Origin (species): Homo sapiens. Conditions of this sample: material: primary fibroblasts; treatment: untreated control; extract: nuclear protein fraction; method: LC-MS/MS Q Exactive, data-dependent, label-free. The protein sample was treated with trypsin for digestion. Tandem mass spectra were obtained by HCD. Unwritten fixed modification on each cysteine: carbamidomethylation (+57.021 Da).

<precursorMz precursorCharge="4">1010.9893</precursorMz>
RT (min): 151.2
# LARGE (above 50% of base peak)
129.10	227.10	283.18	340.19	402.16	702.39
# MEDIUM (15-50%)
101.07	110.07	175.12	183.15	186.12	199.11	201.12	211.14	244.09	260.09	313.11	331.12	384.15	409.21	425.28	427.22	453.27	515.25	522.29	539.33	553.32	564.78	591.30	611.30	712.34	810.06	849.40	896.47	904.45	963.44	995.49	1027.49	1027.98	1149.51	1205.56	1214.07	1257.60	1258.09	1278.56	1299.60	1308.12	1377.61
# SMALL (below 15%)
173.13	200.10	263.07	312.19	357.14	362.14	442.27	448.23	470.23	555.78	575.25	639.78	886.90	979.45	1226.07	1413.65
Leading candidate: IPEISIQDMTAQVTSPSGKTHEAEIVEGENHTYCIR
Confidence in the match: 90%
Other contenders: n/a
Modifications: only the fixed ones | Calculated mass: 4039.9255 Da | Matched intensity: 40% | Backbone bonds with an ion: 15 of 35 | Protein's organism: Homo sapiens | Observed mass: 4039.928 Da
Peak annotations:
mz,ion
101.07,Q immonium
110.07,H immonium
175.12,y1
183.15,a2
211.14,b2
312.19,a3
340.19,b3
425.28,a4
427.22,internal PEIS
448.23,y3
453.27,b4
522.29,b5-H2O
575.25,y9^2
611.30,y4
639.78,y10^2
712.34,y5
849.40,y6
896.47,b8
963.44,y7
1149.51,y9
1205.56,y21-NH3^2
1214.07,y21^2
1278.56,y10
1299.60,y23-NH3^2
1308.12,y23^2
1377.61,y11